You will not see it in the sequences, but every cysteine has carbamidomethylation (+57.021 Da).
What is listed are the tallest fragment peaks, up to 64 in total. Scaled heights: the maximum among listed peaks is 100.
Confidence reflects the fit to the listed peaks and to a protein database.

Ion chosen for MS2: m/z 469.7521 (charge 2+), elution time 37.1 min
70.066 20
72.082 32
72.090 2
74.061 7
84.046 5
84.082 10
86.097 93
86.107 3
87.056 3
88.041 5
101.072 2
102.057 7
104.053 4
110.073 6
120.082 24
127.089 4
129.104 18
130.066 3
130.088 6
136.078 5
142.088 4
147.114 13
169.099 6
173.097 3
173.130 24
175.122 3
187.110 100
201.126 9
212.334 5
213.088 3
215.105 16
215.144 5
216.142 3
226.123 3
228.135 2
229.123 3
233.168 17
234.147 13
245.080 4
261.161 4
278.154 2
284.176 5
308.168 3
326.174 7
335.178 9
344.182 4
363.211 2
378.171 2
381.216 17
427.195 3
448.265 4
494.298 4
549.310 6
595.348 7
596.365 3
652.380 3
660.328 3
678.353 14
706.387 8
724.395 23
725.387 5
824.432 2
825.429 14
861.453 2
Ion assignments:
y(1)+ +K	147.114
y(2)+ +S	234.147
y(3)+ +F	381.216
y(4)+ +I	494.298
y(5)+ +T	595.348
y(6)+ +E	724.395
b(2)+ +DV	215.105
y(1)-H2O+	129.104
y(1)-NH3+	130.088
y(3)-H2O+	363.211
y(6)-H2O+	706.387
a(1)+	88.041
a(2)+	187.110
int. IF-CO	233.168
int. IF	261.161
imm(V)	72.082
imm(T)	74.061
imm(E-H2O)	84.046
imm(K-NH3)	84.082
imm(L/I)	86.097
imm(E)	102.057
imm(F)	120.082
Putative peptide: DVETIFSK
Confidence in the match: 0.99
Formula: C42H67N9O15; Error: +14.9 ppm; Intensity explained: 66%; Backbone bonds with an ion: 6 of 7; Neutral mass: 937.490 Da; Cleavage: one end was not made by the enzyme

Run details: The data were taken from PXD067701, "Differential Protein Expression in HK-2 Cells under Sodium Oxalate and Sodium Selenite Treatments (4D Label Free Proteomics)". Organism: Homo sapiens. Recorded for this sample: strain: HK-2; material: cells. enzyme=trypsin. MS instrument: Q Exactive | fragmentation: HCD.